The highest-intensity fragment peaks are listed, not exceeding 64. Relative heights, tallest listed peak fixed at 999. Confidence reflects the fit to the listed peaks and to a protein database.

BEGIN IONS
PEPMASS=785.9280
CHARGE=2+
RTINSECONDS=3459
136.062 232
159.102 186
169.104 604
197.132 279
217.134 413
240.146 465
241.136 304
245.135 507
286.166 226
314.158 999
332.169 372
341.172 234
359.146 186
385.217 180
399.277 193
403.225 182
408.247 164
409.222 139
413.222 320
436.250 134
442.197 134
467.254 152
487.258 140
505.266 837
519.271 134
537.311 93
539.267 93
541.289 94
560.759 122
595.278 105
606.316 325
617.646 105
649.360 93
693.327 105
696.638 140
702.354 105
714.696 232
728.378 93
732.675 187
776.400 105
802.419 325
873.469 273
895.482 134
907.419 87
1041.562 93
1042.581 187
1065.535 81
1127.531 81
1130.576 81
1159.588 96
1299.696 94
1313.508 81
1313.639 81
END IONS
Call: MLSVVPAAPVTPSSSK, probability 90%
Formula: C69H119N17O22S; Theoretical neutral mass: 1569.8436 Da; Error: -1.4 ppm; Matched intensity: 44%
Matched peaks:
- 505.266: y5
- 606.316: y6 +T
- 802.419: y8 +PV
- 873.469: y9 +A
- 1041.562: y11 +PA
- 245.135: b2 +ML
- 332.169: b3 +S
- 487.258: y5-H2O
- 314.158: b3-H2O
- 413.222: b4-H2O
- 217.134: a2
- 197.132: int. VP
- 537.311: int. PAAPVT

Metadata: Material from Corynebacterium glutamicum ATCC 13032 was analysed. Recorded for this sample: strain: ATCC 13032; genotype: wild type; material: cells; medium: glucose minimal medium; time: late exponential phase; treatment: regular iron; dose: 36 µM iron. Digest: trypsin. Data were collected on TripleTOF 6600.